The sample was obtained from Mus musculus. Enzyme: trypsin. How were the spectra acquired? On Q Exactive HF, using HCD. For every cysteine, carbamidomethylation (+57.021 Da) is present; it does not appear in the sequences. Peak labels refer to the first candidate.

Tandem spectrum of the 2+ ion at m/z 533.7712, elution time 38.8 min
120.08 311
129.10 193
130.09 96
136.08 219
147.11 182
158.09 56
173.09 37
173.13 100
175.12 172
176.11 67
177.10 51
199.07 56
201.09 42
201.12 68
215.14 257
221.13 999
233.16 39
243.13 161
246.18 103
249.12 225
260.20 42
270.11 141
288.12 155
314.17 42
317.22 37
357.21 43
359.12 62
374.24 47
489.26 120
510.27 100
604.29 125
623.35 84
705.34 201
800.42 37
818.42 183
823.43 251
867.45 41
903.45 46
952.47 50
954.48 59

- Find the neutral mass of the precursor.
  With 1.00728 as the proton mass, (m/z − 1.00728) × 2 = 1065.528 Da.

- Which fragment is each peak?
  147.11,y1
246.18,y2
374.24,y3
489.26,y4
604.29,y5
705.34,y6
818.42,y7
249.12,b2
129.10,y1-H2O
130.09,y1-NH3
357.21,y3-NH3
800.42,y7-H2O
221.13,a2
215.14,internal LT
359.12,internal N[+0.9840]DQ
120.08,immonium F

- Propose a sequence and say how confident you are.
  TFLTN[+0.9840]DQVK 99%